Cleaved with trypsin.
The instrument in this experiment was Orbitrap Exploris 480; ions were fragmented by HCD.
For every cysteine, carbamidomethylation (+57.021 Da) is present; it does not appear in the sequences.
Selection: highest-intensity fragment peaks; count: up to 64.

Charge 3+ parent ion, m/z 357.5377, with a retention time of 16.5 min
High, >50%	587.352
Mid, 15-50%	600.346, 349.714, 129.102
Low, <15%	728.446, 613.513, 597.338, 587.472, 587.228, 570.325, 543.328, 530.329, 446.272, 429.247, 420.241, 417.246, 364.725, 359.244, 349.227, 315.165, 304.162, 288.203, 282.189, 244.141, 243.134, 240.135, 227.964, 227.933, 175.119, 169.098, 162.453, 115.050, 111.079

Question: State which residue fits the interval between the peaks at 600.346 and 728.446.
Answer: They sit 128.100 apart, and that matches lysine (K) (residue mass 128.095).

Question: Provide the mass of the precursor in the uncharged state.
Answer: Take the m/z, subtract 1.00728, multiply what remains by 3, and you get 1069.591 Da.

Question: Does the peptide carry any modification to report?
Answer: No modifications to list.

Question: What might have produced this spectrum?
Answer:
* GGVEKGPSALR (confidence 99%)

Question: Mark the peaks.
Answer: 600.346 (y6); 175.119 (y1); 420.241 (y8-H2O(2+)); 446.272 (y4); 364.725 (y7(2+)); 543.328 (y5); 429.247 (y8(2+)); 728.446 (y7); 304.162 (b7-H2O(2+)); 359.244 (y3); 115.050 (b2); 315.165 (internal EKG); 288.203 (y2)

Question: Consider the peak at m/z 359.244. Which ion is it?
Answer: The peak at m/z 359.244 comes from y3, that is, the last 3 residues (ALR), charge 1+.

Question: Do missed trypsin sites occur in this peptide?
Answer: Yes, 1; the enzyme did not cut after K5.